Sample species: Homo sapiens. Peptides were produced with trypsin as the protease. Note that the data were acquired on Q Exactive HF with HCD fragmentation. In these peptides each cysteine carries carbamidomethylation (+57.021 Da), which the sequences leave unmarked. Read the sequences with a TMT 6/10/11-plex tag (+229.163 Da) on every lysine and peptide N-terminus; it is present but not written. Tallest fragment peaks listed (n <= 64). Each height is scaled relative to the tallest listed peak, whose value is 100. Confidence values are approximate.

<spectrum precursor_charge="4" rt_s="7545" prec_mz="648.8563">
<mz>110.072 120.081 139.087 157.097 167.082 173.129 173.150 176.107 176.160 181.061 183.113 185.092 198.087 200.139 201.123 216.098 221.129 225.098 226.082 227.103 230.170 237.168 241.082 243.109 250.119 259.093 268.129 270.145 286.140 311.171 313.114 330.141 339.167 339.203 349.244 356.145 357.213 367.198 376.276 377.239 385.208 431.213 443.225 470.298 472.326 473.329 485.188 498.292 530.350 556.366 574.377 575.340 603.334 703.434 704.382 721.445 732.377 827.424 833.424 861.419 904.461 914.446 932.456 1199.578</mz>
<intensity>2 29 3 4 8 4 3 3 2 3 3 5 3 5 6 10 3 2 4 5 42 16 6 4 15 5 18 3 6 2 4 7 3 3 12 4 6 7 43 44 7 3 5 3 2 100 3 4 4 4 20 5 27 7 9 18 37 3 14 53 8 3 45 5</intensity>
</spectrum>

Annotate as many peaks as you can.
F immonium 120.081, PS-CO internal 157.097, PS-H2O internal 167.082, TV-CO internal 173.129, TV-H2O internal 183.113, PS internal 185.092, SQ-H2O internal 198.087, TV internal 201.123, SQ internal 216.098, PE internal 227.103, whole tag 230.170, y(2)++ 237.168, EE-H2O internal 241.082, QN internal 243.109, EE internal 259.093, PST-H2O internal 268.129, PST internal 286.140, SQN internal 330.141, a(1) 349.244, PEE internal 356.145, y(1) 376.276, b(1) 377.239, PSTV internal 385.208, LSQN internal 443.225, y(2) 473.329, PEEE internal 485.188, PSTVL internal 498.292, y(3)-H2O 556.366, y(3) 574.377, a(3) 575.340, b(3) 603.334, y(4)-H2O 703.434, a(4) 704.382, y(4) 721.445, b(4) 732.377, a(5) 833.424, b(5) 861.419, a(6) 904.461, b(6)-H2O 914.446, b(6) 932.456, b(9)-H2O 1199.578

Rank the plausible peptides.
FPEEEAPSTVLSQNLFTPK
Match confidence: 0.99

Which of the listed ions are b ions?
b1, b3, b4, b5 and b6.